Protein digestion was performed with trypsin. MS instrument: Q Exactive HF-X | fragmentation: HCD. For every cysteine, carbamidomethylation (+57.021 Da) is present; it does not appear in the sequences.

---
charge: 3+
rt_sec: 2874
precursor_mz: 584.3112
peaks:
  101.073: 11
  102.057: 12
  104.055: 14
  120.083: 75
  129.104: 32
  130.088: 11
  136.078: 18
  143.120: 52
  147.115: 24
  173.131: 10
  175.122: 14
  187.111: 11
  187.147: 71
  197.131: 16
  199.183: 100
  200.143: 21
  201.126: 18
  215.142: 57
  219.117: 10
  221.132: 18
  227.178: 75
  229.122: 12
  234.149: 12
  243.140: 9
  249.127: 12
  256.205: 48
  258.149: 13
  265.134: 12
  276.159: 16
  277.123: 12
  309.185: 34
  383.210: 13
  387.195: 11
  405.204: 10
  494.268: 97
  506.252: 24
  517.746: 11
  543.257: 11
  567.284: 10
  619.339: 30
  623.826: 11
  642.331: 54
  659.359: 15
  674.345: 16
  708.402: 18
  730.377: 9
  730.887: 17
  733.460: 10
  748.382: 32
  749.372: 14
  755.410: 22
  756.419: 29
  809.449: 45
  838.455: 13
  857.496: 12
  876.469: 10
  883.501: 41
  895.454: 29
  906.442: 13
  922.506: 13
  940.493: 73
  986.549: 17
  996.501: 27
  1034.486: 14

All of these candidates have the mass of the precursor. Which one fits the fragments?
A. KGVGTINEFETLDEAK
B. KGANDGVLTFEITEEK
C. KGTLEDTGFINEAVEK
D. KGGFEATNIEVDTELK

Best fit: B

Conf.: near certain
Assignments: 147.115 [y1+], 276.159 [y2+], 405.204 [y3+], 506.252 [y4+], 619.339 [y5+], 748.382 [y6+], 895.454 [y7+], 996.501 [y8+], 543.257 [b6+], 642.331 [b7+], 755.410 [b8+], 129.104 [y1-H2O+], 130.088 [y1-NH3+], 258.149 [y2-H2O+], 387.195 [y3-H2O+], 730.377 [y6-H2O+], 838.455 [b9-H2O+], 102.057 [imm(E)], 120.083 [imm(F)]
Probable second peptide in the scan: ILMTTIPYSK, charge 2, m/z 583.84; its peaks: 227.178 [b2+], 234.149 [y2+], 494.268 [y4+], 708.402 [y6+], 809.449 [y7+], 940.493 [y8+]